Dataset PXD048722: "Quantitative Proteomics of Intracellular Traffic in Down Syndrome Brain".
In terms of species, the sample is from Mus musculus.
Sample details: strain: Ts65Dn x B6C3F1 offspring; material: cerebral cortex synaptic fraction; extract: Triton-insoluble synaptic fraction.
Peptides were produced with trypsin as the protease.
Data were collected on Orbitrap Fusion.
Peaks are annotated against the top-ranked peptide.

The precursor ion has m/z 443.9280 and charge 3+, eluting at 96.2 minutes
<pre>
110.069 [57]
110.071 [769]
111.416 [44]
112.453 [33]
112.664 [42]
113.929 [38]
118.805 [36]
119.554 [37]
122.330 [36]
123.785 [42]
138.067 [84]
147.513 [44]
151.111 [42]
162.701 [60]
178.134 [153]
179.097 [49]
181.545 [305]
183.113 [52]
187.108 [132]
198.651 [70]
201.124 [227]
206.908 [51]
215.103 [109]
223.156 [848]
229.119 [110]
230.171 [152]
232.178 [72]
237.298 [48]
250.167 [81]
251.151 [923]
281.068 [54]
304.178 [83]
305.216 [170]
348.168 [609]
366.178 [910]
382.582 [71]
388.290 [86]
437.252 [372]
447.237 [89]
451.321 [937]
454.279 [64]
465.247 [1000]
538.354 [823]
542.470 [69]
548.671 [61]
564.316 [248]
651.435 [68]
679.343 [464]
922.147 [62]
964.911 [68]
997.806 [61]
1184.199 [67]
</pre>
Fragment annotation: y1 +K(tmtpro) 451.321; y2 +S 538.354; y3 +L 651.435; b2 +HL 251.151; b3 +D 366.178; b4 +V 465.247; b5 +V 564.316; b6 +D 679.343; b3-H2O 348.168; b4-H2O 447.237; a2 223.156; a4 437.252; internal LS-H2O 183.113; internal DV-CO 187.108; internal LS 201.124; internal DV 215.103; internal LD 229.119; imm. H 110.071; tag ion 305.216
Candidates: {"HLDVVDLSK(tmtpro)": "99%"}
Modifications: a TMTpro tag on K9; Formula: C53[13C]7H101N13[15N]2O18; Calculated monoisotopic mass: 1328.7625 Da; Error: -0.2 ppm; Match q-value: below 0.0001; Protein: Leucine-rich repeat-containing protein 57 (Lrrc57, Q9D1G5); Residues: 132-140; Taxon: Mus musculus; Measured neutral mass: 1328.762 Da; Order not fixed by the main ion series: H1-L2